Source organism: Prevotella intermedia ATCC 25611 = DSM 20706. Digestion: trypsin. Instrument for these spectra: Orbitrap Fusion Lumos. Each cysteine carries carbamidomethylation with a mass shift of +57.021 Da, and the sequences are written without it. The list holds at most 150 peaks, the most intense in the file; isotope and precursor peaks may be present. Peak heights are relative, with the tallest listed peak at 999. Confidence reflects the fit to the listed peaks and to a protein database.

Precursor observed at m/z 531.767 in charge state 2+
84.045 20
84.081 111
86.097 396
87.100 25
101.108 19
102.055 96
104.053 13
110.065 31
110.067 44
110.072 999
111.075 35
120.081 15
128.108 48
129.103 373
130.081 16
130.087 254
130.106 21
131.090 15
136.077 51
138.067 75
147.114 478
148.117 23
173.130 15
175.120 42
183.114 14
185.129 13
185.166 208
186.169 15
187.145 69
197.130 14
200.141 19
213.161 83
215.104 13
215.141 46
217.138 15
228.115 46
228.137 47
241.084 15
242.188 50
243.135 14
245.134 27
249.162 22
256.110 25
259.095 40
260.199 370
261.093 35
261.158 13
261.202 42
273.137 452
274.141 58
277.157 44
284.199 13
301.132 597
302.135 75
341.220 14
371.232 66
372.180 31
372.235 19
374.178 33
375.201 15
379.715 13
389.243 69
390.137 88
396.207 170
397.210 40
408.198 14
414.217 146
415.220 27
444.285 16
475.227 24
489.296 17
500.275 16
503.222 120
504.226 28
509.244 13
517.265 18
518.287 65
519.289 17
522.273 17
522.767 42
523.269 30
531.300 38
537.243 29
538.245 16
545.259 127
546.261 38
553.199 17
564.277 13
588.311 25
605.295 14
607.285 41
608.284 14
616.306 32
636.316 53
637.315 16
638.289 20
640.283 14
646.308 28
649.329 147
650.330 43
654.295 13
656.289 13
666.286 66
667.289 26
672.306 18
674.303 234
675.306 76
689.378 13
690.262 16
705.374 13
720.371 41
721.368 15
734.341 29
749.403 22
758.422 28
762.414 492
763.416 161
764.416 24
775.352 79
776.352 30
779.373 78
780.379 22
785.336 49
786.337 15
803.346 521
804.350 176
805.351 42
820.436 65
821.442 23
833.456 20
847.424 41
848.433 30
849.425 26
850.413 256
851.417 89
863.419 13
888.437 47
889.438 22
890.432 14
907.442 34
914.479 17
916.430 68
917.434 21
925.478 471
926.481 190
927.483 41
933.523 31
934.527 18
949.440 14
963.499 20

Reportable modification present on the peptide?
The answer is no.

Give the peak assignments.
y_1+ +K 147.114
y_2+ +I 260.199
y_3+ +E 389.243
y_4+ +E 518.287
y_5+ +M 649.329
y_6+ +L 762.414
y_7+ +Y 925.478
b_2+ +HY 301.132
b_3+ +L 414.217
b_4+ +M 545.259
b_5+ +E 674.303
b_6+ +E 803.346
b_7+ +I 916.430
y_1-H2O+ 129.103
y_1-NH3+ 130.087
y_2-H2O+ 242.188
y_3-H2O+ 371.232
y_4-H2O+ 500.275
b_3-H2O+ 396.207
b_5-H2O+ 656.289
b_6-H2O+ 785.336
a_2+ 273.137
a_4+ 517.265
a_5+ 646.308
a_6+ 775.352
a_7+ 888.437
p-H2O++ 522.767
int(EI-CO) 215.141
int(LM-CO) 217.138
int(EE-H2O) 241.084
int(EI) 243.135
int(LM) 245.134
int(YL-CO) 249.162
int(EE) 259.095
int(ME) 261.093
int(YL) 277.157
int(EEI) 372.180
int(LME) 374.178
int(MEE) 390.137
int(YLM) 408.198
int(LMEE) 503.222
int(YLME) 537.243
E-H2O immonium 84.045
K-NH3 immonium 84.081
L/I immonium 86.097
K immonium 101.108
E immonium 102.055
M immonium 104.053
H immonium 110.072
Y immonium 136.077
L/I immonium 13C 87.100
H immonium 13C 111.075
y_1-H2O+ 13C 130.106
y_1-NH3+ 13C 131.090
y_1+ 13C 148.117
y_2+ 13C 261.202
a_2+ 13C 274.141
b_2+ 13C 302.135
y_3-H2O+ 13C 372.235
b_3-H2O+ 13C 397.210
b_3+ 13C 415.220
int(LMEE) 13C 504.226
y_4+ 13C 519.289
p-H2O++ 13C 523.269
int(YLME) 13C 538.245
b_4+ 13C 546.261
y_5+ 13C 650.330
b_5+ 13C 675.306
y_6+ 13C 763.416
y_6+ 13C2 764.416
a_6+ 13C 776.352
b_6-H2O+ 13C 786.337
b_6+ 13C 804.350
b_6+ 13C2 805.351
a_7+ 13C 889.438
b_7+ 13C 917.434
y_7+ 13C 926.481
y_7+ 13C2 927.483

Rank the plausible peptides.
HYLMEEIK, 99%
Probable second peptide in the scan: LNIINSGSSR [z=2] - y_1+ 175.120, b_2+ 228.137, b_3+ 341.220, y_6+ 607.285, y_7+ 720.371, y_8+ 833.456